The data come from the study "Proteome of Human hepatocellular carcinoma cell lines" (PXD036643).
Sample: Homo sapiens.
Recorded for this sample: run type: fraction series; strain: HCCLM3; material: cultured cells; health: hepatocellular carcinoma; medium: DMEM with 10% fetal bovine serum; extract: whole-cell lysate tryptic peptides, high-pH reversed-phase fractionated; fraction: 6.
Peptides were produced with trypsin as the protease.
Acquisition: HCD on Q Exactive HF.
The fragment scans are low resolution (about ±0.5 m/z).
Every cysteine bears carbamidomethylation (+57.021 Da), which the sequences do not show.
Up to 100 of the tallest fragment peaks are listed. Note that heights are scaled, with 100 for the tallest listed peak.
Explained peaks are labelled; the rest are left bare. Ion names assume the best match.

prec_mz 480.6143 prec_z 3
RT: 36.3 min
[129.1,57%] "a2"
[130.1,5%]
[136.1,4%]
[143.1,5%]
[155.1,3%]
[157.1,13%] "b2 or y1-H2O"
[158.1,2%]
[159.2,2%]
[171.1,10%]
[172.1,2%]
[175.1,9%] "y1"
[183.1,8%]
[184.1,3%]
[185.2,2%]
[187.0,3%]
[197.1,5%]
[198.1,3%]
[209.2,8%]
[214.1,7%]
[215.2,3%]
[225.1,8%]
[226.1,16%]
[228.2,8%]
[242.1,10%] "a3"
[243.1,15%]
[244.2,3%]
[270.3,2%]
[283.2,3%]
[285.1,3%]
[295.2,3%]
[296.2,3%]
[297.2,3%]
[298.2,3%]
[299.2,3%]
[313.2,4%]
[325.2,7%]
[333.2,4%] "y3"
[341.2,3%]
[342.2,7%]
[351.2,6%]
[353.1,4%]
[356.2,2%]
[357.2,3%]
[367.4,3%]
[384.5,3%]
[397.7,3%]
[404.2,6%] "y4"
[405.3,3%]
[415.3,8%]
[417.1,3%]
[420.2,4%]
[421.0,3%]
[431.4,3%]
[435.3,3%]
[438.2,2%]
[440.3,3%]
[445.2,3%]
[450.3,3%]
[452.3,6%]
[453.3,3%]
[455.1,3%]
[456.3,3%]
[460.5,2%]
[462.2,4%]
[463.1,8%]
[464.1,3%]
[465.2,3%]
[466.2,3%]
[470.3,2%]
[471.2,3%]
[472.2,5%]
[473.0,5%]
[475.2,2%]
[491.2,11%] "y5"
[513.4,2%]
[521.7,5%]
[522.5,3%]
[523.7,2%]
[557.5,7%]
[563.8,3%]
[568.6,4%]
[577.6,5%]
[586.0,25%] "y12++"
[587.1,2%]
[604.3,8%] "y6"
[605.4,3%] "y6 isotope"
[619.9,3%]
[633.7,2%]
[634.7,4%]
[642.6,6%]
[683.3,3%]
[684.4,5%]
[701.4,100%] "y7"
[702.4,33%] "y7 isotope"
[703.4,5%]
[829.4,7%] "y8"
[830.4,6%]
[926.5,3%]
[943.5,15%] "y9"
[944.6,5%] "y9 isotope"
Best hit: GVLGAVNKPLSATGR
Est. probability: 0.99
Also possible: -
Modified residues: none | Formula: C62H110N20O19 | Precursor error: -3.1 ppm | Cleavages seen: 9 of 14 | Organism: Homo sapiens | Residues the ladder does not order: G1-L3, G4-V6, T13-G14